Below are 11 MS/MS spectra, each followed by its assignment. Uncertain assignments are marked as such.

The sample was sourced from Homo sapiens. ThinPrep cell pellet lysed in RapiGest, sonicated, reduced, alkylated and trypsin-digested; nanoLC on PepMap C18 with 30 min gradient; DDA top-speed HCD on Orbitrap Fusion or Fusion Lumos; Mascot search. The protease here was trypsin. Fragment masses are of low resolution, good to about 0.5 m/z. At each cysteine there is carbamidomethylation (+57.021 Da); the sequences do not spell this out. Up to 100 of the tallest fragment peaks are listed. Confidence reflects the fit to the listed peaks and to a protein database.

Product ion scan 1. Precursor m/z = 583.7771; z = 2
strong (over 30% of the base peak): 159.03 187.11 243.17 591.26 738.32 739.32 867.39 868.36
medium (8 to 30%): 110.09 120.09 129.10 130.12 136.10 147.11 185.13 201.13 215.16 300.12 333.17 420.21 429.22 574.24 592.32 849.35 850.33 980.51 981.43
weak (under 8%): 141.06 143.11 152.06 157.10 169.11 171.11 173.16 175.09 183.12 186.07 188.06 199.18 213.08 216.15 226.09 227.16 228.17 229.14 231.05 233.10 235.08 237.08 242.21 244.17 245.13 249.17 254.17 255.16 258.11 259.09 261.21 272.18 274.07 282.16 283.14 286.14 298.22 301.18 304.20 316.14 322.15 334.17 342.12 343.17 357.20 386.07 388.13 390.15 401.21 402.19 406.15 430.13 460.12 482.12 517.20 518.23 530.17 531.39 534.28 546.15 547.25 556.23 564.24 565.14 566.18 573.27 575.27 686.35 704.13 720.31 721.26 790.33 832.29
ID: DALEFGNSWK (99%)
Theoretical neutral mass: 1165.5404 Da
Precursor error: -0.6 ppm
Intensity explained: 54%
Bond coverage: 8 of 9
Peptide ends: one end was not made by the enzyme
Order not fixed by the main ion series: D1-A2
Annotated peaks:
147.11	y1
333.17	y2
420.21	y3
534.28	y4
591.26	y5
738.32	y6
867.39	y7
980.51	y8
187.11	b2
300.12	b3
429.22	b4
129.10	y1-H2O
316.14	y2-NH3
573.27	y5-H2O
574.24	y5-NH3
720.31	y6-H2O
849.35	y7-H2O
169.11	b2-H2O
282.16	b3-H2O
272.18	a3
401.21	a4
120.09	imm(F)
592.32	y5 M+1
739.32	y6 M+1
868.36	y7 M+1
981.43	y8 M+1

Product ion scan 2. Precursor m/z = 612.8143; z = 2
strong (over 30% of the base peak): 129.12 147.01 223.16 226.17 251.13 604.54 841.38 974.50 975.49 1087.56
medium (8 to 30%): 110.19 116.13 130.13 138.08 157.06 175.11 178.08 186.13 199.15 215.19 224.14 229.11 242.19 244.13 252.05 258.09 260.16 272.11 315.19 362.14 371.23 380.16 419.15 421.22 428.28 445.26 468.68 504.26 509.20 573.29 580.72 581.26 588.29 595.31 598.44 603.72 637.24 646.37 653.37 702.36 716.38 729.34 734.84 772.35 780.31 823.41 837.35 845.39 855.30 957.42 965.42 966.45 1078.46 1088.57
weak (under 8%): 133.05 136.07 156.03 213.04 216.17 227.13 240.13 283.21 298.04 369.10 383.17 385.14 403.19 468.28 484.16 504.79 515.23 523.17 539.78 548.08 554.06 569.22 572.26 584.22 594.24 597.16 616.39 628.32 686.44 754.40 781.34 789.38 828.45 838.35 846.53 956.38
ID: HLEEQE(me)GQLK (85%); or HLEE(me)QEGQLK (5%)
Positional isomers that this scan does not fully resolve.
Theoretical neutral mass: 1223.6146 Da
Precursor error: -0.5 ppm
Intensity explained: 52%
Bond coverage: 9 of 9
Order not fixed by the main ion series: none
Annotated peaks (best match):
147.01	y1
260.16	y2
445.26	y4
588.29	y5
716.38	y6
845.39	y7
974.50	y8
1087.56	y9
251.13	b2
380.16	b3
509.20	b4
637.24	b5
780.31	b6
837.35	b7
965.42	b8
1078.46	b9
129.12	y1-H2O
242.19	y2-H2O
371.23	y3-NH3
428.28	y4-NH3
828.45	y7-NH3
956.38	y8-H2O
957.42	y8-NH3
362.14	b3-H2O
223.16	a2
603.72	precursor-H2O^2+
781.34	b6 M+1
838.35	b7 M+1
846.53	y7 M+1
966.45	b8 M+1
975.49	y8 M+1
1088.57	y9 M+1

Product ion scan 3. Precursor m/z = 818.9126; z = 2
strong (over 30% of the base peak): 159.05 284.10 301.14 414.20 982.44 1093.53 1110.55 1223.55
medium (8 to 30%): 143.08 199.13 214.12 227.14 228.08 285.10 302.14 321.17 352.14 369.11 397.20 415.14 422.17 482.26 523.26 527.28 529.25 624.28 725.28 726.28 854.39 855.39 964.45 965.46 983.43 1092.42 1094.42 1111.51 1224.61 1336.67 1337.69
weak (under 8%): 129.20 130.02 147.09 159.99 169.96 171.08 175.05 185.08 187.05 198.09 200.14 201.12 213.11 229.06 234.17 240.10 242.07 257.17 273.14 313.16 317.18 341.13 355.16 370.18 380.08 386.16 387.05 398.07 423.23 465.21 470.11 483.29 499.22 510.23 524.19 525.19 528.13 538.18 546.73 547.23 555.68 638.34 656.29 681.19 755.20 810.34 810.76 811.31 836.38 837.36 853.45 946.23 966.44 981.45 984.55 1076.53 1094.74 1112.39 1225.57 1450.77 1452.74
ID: WNLLQQQ(deam)TTTTSSK (90%); or WNLLQQ(deam)QTTTTSSK (5%)
Positional isomers that this scan does not fully resolve.
Theoretical neutral mass: 1635.8104 Da
Precursor error: +0.1 ppm
Intensity explained: 61%
Bond coverage: 13 of 13
Order not fixed by the main ion series: none
Annotated peaks (best match):
147.09	y1
234.17	y2
321.17	y3
422.17	y4
523.26	y5
624.28	y6
725.28	y7
854.39	y8
982.44	y9
1110.55	y10
1223.55	y11
1336.67	y12
1450.77	y13
301.14	b2
414.20	b3
527.28	b4
130.02	y1-NH3
836.38	y8-H2O
964.45	y9-H2O
1092.42	y10-H2O
1093.53	y10-NH3
284.10	b2-NH3
397.20	b3-NH3
510.23	b4-NH3
638.34	b5-NH3
273.14	a2
386.16	a3
499.22	a4
398.07	b3-NH3 M+1
524.19	y5 M+1
528.13	b4 M+1
726.28	y7 M+1
855.39	y8 M+1
983.43	y9 M+1
1094.42	y10-NH3 M+1
1111.51	y10 M+1
1224.61	y11 M+1
1337.69	y12 M+1

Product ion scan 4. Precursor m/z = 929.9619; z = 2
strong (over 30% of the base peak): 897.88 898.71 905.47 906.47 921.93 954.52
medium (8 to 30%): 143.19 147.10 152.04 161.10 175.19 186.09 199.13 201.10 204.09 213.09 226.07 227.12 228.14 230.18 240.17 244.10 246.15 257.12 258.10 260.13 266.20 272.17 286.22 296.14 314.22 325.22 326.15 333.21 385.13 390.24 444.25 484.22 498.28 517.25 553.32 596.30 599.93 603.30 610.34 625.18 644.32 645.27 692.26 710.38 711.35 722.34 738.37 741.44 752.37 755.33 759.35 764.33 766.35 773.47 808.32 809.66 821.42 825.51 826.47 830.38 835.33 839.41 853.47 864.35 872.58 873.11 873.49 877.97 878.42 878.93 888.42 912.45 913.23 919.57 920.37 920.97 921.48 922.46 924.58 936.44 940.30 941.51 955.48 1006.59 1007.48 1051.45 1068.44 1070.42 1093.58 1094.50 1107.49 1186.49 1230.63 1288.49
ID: LSLE(me)GDHSTPPSAYGSVK (60%); or LSLEGD(me)HSTPPSAYGSVK (25%)
Positional isomers that this scan does not fully resolve.
Annotated peaks (best match):
147.10	y1
246.15	y2
333.21	y3
390.24	y4
553.32	y5
711.35	y7
808.32	y8
905.47	y9
1006.59	y10
1093.58	y11
1230.63	y12
773.47	y15^2+
201.10	b2
314.22	b3
766.35	b7
853.47	b8
954.52	b9
1051.45	b10
888.42	y9-NH3
296.14	b3-H2O
835.33	b8-H2O
936.44	b9-H2O
286.22	a3
738.37	a7
920.97	precursor-H2O^2+
921.93	precursor-NH3^2+
906.47	y9 M+1
955.48	b9 M+1
1007.48	y10 M+1
1094.50	y11 M+1

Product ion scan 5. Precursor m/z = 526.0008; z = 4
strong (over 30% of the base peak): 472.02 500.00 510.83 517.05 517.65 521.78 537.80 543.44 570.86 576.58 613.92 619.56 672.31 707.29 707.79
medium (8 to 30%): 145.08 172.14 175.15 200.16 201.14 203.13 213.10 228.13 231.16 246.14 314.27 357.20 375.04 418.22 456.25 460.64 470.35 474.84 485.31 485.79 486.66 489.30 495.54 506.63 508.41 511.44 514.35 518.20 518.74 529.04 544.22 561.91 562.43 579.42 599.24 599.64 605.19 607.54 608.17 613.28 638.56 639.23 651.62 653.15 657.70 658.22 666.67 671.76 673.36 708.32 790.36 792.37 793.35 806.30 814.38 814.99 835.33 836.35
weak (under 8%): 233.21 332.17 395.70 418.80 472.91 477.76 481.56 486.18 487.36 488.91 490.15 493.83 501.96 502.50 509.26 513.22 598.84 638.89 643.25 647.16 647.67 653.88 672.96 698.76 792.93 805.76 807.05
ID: SGTEVGRAGKGQ(deam)HYEGSSHR (50%); or SGTEVGR(cit)AGKGQHYEGSSHR (20%); or SGTEVGRAGKGQHYEGSSHR isolated at M+1 (10%)
Annotated peaks (best match):
175.15	y1
835.33	y7
707.79	y13^2+
814.38	y15^2+
576.58	y16^3+
619.56	y17^3+
145.08	b2
246.14	b3
375.04	b4
228.13	b3-H2O
456.25	b5-H2O
513.22	b6-H2O
543.44	y5 or y15^3+
672.31	y6 or y12^2+
521.78	precursor-H2O^4+
836.35	y7 M+1

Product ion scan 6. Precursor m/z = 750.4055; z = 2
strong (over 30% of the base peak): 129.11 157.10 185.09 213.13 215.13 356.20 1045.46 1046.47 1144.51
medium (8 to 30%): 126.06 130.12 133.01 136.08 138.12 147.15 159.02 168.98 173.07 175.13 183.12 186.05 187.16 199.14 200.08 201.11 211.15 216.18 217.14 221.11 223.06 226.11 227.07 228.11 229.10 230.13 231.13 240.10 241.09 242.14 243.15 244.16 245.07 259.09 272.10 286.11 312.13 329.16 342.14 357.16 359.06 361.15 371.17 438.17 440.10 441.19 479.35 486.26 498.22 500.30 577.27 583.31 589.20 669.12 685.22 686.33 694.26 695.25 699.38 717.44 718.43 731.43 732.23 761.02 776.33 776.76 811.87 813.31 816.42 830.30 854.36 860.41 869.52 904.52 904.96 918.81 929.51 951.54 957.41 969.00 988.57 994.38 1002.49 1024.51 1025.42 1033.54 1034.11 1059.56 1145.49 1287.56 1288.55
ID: unassigned

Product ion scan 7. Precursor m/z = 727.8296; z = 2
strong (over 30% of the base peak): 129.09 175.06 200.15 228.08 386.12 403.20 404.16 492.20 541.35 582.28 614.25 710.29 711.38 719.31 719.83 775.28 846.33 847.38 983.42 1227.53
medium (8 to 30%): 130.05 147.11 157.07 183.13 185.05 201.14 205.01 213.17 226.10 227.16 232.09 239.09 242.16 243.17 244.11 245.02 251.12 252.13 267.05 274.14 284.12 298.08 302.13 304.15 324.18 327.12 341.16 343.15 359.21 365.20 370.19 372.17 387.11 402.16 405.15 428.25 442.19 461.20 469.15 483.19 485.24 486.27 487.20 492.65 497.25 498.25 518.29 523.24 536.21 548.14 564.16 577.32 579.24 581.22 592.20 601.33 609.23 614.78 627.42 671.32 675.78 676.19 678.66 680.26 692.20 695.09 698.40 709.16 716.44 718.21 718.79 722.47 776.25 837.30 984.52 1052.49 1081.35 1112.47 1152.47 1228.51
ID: NIDEHANE(me)DVER (85%)
Theoretical neutral mass: 1453.6433 Da
Precursor error: +0.9 ppm
Intensity explained: 36%
Bond coverage: 9 of 11
Order not fixed by the main ion series: N1-I2, N7-E8
Annotated peaks:
175.06	y1
304.15	y2
403.20	y3
518.29	y4
775.28	y6
846.33	y7
983.42	y8
492.20	y8^2+
1112.47	y9
1227.53	y10
614.25	y10^2+
228.08	b2
343.15	b3
609.23	b5
680.26	b6
157.07	y1-H2O
386.12	y3-NH3
592.20	b5-NH3
200.15	a2
581.22	a5
718.79	precursor-H2O^2+
387.11	y3-NH3 M+1
847.38	y7 M+1
984.52	y8 M+1
1228.51	y10 M+1

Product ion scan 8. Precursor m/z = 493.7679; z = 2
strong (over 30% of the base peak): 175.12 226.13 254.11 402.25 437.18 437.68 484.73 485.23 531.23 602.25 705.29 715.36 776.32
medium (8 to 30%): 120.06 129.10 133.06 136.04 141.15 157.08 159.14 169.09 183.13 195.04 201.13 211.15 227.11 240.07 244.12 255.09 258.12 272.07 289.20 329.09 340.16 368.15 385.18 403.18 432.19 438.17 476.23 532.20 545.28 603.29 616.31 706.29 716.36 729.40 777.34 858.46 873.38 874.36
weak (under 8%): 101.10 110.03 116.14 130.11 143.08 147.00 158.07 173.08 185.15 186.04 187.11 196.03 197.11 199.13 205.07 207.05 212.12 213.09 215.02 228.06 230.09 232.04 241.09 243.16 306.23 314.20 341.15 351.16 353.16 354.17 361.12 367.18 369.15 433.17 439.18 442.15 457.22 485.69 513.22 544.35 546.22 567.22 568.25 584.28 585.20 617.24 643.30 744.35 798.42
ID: QE(me)IAEINR (90%)
Theoretical neutral mass: 985.5193 Da
Precursor error: +2.0 ppm
Intensity explained: 40%
Bond coverage: 7 of 7
Order not fixed by the main ion series: none
Annotated peaks:
175.12	y1
289.20	y2
402.25	y3
531.23	y4
602.25	y5
715.36	y6
858.46	y7
272.07	b2
385.18	b3
585.20	b5
157.08	y1-H2O
513.22	y4-H2O
584.28	y5-H2O
254.11	b2-H2O
367.18	b3-H2O
368.15	b3-NH3
567.22	b5-H2O
101.10	a1
244.12	a2
484.73	precursor-H2O^2+
369.15	b3-NH3 M+1
403.18	y3 M+1
532.20	y4 M+1
603.29	y5 M+1
716.36	y6 M+1

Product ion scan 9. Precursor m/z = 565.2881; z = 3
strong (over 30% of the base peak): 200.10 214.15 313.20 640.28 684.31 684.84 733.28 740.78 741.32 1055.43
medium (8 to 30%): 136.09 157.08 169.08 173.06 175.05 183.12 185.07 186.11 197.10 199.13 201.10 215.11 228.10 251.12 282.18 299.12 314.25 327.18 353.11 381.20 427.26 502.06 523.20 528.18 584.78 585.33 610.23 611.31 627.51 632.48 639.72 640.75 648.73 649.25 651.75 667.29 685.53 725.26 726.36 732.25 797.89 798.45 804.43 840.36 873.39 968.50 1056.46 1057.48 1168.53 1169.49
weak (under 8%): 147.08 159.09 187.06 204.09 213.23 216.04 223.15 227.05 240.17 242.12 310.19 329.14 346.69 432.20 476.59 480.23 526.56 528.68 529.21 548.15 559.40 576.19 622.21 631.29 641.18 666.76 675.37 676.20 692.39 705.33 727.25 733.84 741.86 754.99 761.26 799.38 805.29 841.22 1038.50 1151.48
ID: VNIAQLSQDDSGRYK (99%)
Theoretical neutral mass: 1692.8431 Da
Precursor error: -0.4 ppm
Intensity explained: 40%
Bond coverage: 12 of 14
Peptide ends: one end was not made by the enzyme
Order not fixed by the main ion series: G12-Y14
Annotated peaks:
147.08	y1
523.20	y4
610.23	y5
725.26	y6
840.36	y7
968.50	y8
1055.43	y9
528.18	y9^2+
1168.53	y10
584.78	y10^2+
649.25	y11^2+
684.31	y12^2+
740.78	y13^2+
797.89	y14^2+
214.15	b2
327.18	b3
1151.48	y10-NH3
197.10	b2-NH3
381.20	b4-NH3
186.11	a2
299.12	a3
136.09	imm(Y)
611.31	y5 M+1
841.22	y7 M+1
1056.46	y9 M+1
1169.49	y10 M+1

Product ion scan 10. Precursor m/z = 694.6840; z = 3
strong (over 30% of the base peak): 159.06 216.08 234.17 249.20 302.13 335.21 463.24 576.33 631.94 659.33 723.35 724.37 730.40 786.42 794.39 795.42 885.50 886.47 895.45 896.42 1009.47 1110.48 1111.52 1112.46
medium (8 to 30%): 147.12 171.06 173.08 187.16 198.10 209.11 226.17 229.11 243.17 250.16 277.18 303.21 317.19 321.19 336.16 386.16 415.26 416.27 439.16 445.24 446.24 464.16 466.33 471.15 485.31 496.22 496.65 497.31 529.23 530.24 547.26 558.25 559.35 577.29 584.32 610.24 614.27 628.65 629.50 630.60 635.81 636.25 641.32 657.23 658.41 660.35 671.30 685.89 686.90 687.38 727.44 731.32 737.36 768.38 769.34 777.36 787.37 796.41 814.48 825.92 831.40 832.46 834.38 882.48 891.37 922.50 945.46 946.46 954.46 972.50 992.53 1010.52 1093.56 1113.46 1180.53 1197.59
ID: SAE(me)LNKEVSTNTAM(ox)IQTSK (90%)
Theoretical neutral mass: 2081.0310 Da
Precursor error: -0.4 ppm
Intensity explained: 47%
Bond coverage: 16 of 18
Order not fixed by the main ion series: S1-A2, K6-E7
Annotated peaks:
147.12	y1
234.17	y2
335.21	y3
463.24	y4
576.33	y5
723.35	y6
794.39	y7
895.45	y8
1009.47	y9
1110.48	y10
1197.59	y11
834.38	y15^2+
159.06	b2
302.13	b3
415.26	b4
529.23	b5
786.42	b7
885.50	b8
972.50	b9
317.19	y3-H2O
445.24	y4-H2O
446.24	y4-NH3
768.38	b7-H2O or y14-H2O^2+
777.36	y14^2+ or y7-NH3
464.16	y4 M+1
577.29	y5 M+1
724.37	y6 M+1
787.37	b7 M+1
795.42	y7 M+1
886.47	b8 M+1
896.42	y8 M+1
1010.52	y9 M+1

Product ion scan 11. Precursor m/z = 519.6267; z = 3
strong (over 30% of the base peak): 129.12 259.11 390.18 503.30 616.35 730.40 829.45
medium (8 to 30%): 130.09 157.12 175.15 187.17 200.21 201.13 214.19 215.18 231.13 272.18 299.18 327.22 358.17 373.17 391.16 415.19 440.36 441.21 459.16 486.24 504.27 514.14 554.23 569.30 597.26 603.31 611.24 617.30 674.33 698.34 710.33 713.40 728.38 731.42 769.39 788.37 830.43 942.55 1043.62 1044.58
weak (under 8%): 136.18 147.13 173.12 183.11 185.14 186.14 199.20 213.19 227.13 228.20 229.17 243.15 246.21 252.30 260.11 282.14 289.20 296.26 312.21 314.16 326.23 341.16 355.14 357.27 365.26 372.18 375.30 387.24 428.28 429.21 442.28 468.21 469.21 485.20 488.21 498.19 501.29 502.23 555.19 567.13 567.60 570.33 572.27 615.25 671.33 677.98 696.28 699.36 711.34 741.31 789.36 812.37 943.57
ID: GVDE(me)VTIVNILTNR (75%); or GVD(me)EVTIVNILTNR (10%)
Positional isomers that this scan does not fully resolve.
Annotated peaks (best match):
175.15	y1
289.20	y2
390.18	y3
503.30	y4
616.35	y5
730.40	y6
829.45	y7
942.55	y8
1043.62	y9
157.12	b2
415.19	b4
615.25	b6
728.38	b7
372.18	y3-H2O
373.17	y3-NH3
713.40	y6-NH3
597.26	b6-H2O
710.33	b7-H2O
129.12	a2
272.18	b3 or y2-NH3
486.24	y4-NH3 or a5
391.16	y3 M+1
504.27	y4 M+1
617.30	y5 M+1
711.34	b7-H2O M+1
731.42	y6 M+1
830.43	y7 M+1
943.57	y8 M+1
1044.58	y9 M+1